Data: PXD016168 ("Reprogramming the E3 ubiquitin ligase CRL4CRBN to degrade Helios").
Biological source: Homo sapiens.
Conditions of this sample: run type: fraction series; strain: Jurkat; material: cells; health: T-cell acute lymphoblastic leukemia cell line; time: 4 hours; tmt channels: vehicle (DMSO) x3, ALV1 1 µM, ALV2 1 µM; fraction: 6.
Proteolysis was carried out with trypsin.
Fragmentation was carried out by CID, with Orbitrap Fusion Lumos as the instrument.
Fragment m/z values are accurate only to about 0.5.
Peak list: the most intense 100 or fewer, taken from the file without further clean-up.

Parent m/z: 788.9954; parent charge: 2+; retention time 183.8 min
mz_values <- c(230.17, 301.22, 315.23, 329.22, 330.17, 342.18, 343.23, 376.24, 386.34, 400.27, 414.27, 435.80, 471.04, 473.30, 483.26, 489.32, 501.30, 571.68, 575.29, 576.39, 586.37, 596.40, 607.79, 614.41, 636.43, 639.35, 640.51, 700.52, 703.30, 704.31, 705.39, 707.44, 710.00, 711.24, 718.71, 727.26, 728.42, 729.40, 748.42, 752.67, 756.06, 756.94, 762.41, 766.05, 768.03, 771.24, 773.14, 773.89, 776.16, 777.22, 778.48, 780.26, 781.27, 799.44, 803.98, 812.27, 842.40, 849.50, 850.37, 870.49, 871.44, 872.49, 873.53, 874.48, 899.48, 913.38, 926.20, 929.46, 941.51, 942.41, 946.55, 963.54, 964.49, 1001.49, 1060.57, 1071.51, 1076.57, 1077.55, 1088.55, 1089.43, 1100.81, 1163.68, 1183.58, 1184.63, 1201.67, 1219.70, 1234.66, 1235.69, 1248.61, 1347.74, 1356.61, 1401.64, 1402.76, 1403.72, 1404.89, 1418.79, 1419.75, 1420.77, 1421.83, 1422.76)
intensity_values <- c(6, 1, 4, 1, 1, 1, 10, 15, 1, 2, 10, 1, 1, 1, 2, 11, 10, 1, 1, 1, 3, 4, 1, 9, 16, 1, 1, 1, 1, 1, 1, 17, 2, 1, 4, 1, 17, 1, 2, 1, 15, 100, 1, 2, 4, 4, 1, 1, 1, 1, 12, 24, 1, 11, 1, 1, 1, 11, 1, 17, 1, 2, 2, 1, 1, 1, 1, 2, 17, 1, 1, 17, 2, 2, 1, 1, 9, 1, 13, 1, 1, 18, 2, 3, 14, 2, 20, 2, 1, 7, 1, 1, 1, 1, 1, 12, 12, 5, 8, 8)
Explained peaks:
- 376.24: y1+ +K[TMT6plex]
- 489.32: y2+ +L
- 636.43: y3+ +F
- 707.44: y4+ +A
- 778.48: y5+ +A
- 849.50: y6+ +A
- 963.54: y7+ +N
- 1076.57: y8+ +L
- 1163.68: y9+ +S
- 1234.66: y10+ +A
- 343.23: b1+ +[TMT6plex]-L
- 414.27: b2+ +A
- 501.30: b3+ +S
- 614.41: b4+ +L
- 728.42: b5+ +N
- 799.44: b6+ +A
- 870.49: b7+ +A
- 941.51: b8+ +A
- 1088.55: b9+ +F
- 1201.67: b10+ +L
- 483.26: b3-H2O+
- 596.40: b4-H2O+
- 1184.63: b10-NH3+
- 315.23: a1+
- 586.37: a4+
- 780.26: precursor-H2O++
- 729.40: b5+ M+1
- 850.37: y6+ M+1
- 871.44: b7+ M+1
- 942.41: b8+ M+1
- 964.49: y7+ M+1
- 1077.55: y8+ M+1
- 1089.43: b9+ M+1
- 1235.69: y10+ M+1
Suggested sequence: [TMT6plex]-LASLNAAAFLK[TMT6plex]
Certainty: 0.99
Monoisotopic mass: 1575.9754 Da | Precursor mass error: +0.5 ppm | Intensity explained: 56% | Backbone bonds with an ion: 10 of 10 | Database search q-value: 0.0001 | Protein match: Bromo adjacent homology domain-containing 1 protein (BAHD1, Q8TBE0) | Residues: 204-214 | Species: Homo sapiens